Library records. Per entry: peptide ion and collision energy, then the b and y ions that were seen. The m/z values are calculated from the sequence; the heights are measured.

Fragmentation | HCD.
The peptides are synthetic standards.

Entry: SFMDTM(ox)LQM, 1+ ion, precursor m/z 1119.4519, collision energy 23
278.117 <6.0> y2
366.148 <1.0> b3
391.201 <3.0> y3
481.175 <2.0> b4
538.236 <14.0> y4
582.223 <6.0> b5
639.284 <9.0> y5
729.258 <61.0> b6
754.311 <8.0> y6
842.342 <100.0> b7
885.352 <15.0> y7
970.401 <86.0> b8

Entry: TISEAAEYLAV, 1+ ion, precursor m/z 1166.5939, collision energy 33
118.086 <3.9> y1
189.123 <13.7> y2
215.139 <100.0> b2
302.171 <47.1> b3
302.207 <5.9> y3
431.214 <64.7> b4
502.251 <76.5> b5
573.288 <62.7> b6
702.330 <84.3> b7
865.394 <29.4> b8

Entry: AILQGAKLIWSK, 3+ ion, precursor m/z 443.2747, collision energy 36
147.113 <47.0> y1
185.128 <46.0> b2
234.145 <100.0> y2
298.213 <2.0> b3
387.747 <6.0> y6++
420.224 <95.0> y3
423.266 <2.0> y7++
451.777 <13.0> y8++
515.806 <11.0> y9++
533.308 <47.0> y4
572.348 <13.0> y10++
646.392 <35.0> y5
774.487 <17.0> y6
845.524 <6.0> y7
902.546 <56.0> y8
1030.604 <5.0> y9

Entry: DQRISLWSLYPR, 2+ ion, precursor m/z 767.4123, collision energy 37
175.119 <8.0> y1
244.093 <8.0> b2
272.172 <13.0> y2
400.194 <6.0> b3
435.235 <5.0> y3
450.240 <1.0> b7++
548.319 <2.0> y4
635.351 <9.0> y5
645.870 <3.0> y10++
709.899 <100.0> y11++
713.394 <3.0> b6
821.430 <12.0> y6
899.473 <2.0> b7
934.515 <6.0> y7
986.505 <6.0> b8
1021.547 <19.0> y8
1099.589 <5.0> b9
1134.631 <13.0> y9
1262.653 <4.0> b10

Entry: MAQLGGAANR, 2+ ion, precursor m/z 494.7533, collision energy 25
175.119 <2.0> y1
203.085 <13.0> b2
273.143 <4.0> y6++
289.162 <4.0> y2
331.143 <54.0> b3
360.199 <8.0> y3
393.714 <16.0> y8++
429.233 <5.0> y9++
431.236 <5.0> y4
444.228 <12.0> b4
488.258 <21.0> y5
501.249 <4.0> b5
545.279 <100.0> y6
658.363 <48.0> y7
786.422 <12.0> y8
857.459 <6.0> y9

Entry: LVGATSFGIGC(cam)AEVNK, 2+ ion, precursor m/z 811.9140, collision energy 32
147.113 <8.0> y1
213.160 <43.0> b2
261.156 <37.0> y2
270.181 <63.0> b3
341.218 <12.0> b4
360.224 <23.0> y3
442.266 <5.0> b5
489.267 <19.0> y4
529.298 <2.0> b6
547.769 <2.0> y10++
560.304 <18.0> y5
720.334 <17.0> y6
733.388 <2.0> b8
777.356 <100.0> y7
890.440 <24.0> y8
947.461 <96.0> y9
1094.530 <51.0> y10
1181.562 <50.0> y11
1282.610 <45.0> y12
1353.647 <6.0> y13
1410.668 <49.0> y14
1509.737 <1.0> y15

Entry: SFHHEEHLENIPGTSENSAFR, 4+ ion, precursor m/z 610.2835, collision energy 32
175.119 <9.0> y1
297.653 <1.0> y5++
322.187 <11.0> y2
372.167 <8.0> b3
393.224 <17.0> y3
405.691 <2.0> y7++
420.851 <1.0> b10+++
452.688 <12.0> b7++
480.257 <26.0> y4
509.226 <11.0> b4
533.252 <5.0> y10++
557.941 <4.0> y15+++
573.752 <18.0> b9++
594.299 <55.0> y5
630.773 <100.0> b10++
638.268 <4.0> b5
687.315 <50.0> b11++
706.315 <9.0> b19+++
723.342 <21.0> y6
735.342 <1.0> y19+++
735.842 <1.0> b12++
764.352 <9.0> b13++
767.311 <5.0> b6
810.374 <18.0> y7
814.876 <2.0> b14++
858.392 <1.0> b15++
904.370 <6.0> b7
911.422 <3.0> y8
968.443 <6.0> y9
1017.454 <4.0> b8
1065.496 <3.0> y10
1146.496 <3.0> b9
1260.539 <6.0> b10
1373.623 <11.0> b11

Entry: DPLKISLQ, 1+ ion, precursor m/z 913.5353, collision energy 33
147.076 <19.0> y1
213.087 <47.0> b2
260.160 <5.0> y2
326.171 <100.0> b3
454.266 <64.0> b4
567.350 <88.0> b5
588.372 <28.0> y5
654.382 <35.0> b6
701.456 <3.0> y6
767.466 <18.0> b7
798.508 <42.0> y7

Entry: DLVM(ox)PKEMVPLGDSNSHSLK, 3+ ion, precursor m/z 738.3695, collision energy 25
147.113 <2.0> y1
229.118 <7.0> b2
328.187 <7.0> b3
347.229 <3.0> y3
386.701 <2.0> y7++
444.215 <1.0> y8++
472.725 <5.0> y9++
475.222 <7.0> b4
480.730 <3.0> b8++
484.288 <1.0> y4
529.267 <4.0> y10++
530.264 <5.0> b9++
571.320 <2.0> y5
572.275 <1.0> b5
577.794 <100.0> y11++
578.791 <16.0> b10++
627.328 <3.0> y12++
685.363 <3.0> y6
700.370 <2.0> b6
772.395 <5.0> y7
829.412 <6.0> b7
869.943 <10.0> y16++
887.422 <7.0> y8
943.461 <6.0> y17++
944.443 <38.0> y9
960.453 <19.0> b8
977.456 <1.0> b18++
992.995 <3.0> y18++
1033.998 <2.0> b19++
1057.527 <12.0> y10
1059.521 <43.0> b9
1154.580 <31.0> y11
1156.574 <3.0> b10